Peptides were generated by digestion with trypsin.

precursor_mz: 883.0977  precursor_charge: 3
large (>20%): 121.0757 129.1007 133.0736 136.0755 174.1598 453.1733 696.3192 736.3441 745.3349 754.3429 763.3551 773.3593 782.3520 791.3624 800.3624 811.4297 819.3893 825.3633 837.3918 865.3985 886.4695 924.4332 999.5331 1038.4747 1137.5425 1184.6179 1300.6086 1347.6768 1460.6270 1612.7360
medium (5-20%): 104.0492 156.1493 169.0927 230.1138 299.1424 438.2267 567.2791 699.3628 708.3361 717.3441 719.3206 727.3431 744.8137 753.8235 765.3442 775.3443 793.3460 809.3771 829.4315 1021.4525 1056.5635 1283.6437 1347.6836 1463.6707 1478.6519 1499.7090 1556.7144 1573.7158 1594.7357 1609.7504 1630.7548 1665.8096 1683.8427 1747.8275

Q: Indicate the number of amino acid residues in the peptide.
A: 22 amino acid residues.

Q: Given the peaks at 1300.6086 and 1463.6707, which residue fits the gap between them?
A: Measured gap 163.0621 versus residue mass 163.0633: a match to tyrosine (Y).

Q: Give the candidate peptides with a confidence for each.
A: KDELTLEGIGQYYVNVEEEQYK
Confidence: very strong

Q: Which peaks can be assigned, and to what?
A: y1-H2O at 129.1007, imm Y at 136.0755, y4 at 567.2791, y5 at 696.3192, y6 at 825.3633, b7 at 829.4315, y7 at 924.4332, b9 at 999.5331, y8-NH3 at 1021.4525, y8 at 1038.4747, b10 at 1056.5635, y9 at 1137.5425, b11 at 1184.6179, y10 at 1300.6086, b12 at 1347.6768, y11 at 1463.6707, y12-H2O at 1573.7158

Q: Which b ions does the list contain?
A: b7, b9, b10, b11 and b12.

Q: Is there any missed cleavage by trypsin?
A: Yes, 1: after K1.

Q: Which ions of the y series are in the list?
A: y4, y5, y6, y7, y8, y9, y10 and y11.